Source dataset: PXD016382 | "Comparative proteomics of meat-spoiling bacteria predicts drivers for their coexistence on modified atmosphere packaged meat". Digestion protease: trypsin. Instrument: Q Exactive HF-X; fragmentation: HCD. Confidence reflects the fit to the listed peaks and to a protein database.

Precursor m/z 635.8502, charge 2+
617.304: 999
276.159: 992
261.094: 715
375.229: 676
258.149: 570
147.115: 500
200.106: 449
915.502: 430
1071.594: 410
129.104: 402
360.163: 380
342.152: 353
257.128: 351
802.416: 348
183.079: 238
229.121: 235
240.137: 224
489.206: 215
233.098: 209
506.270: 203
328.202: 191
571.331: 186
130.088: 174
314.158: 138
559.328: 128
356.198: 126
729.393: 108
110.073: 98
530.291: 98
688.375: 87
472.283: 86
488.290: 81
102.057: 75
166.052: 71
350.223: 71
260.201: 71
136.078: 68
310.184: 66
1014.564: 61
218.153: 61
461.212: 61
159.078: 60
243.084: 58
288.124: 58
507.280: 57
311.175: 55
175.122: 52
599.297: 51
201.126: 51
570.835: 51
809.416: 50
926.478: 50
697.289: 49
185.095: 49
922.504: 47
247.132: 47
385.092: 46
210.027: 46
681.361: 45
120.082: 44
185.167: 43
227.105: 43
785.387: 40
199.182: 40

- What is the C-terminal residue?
  That is lysine (K).

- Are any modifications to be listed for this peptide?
  The answer is no.

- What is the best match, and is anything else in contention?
  AQGVINEANNLK (high, 99%)

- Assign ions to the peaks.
  102.057 (Imm-E); 129.104 (y1-H2O+); 130.088 (y1-NH3+); 147.115 (y1+); 183.079 (b2-NH3+); 200.106 (b2+); 257.128 (b3+); 260.201 (y2+); 328.202 (a4+); 356.198 (b4+); 488.290 (y4+); 559.328 (y5+); 688.375 (y6+); 785.387 (y7-NH3+); 802.416 (y7+); 915.502 (y8+); 1014.564 (y9+); 1071.594 (y10+)

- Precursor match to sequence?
  Theoretical m/z 635.8411; mass error +14.3 ppm.

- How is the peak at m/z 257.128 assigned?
  The ion at m/z 257.128 is b3+, corresponding to the first 3 residues (AQG), charge 1+.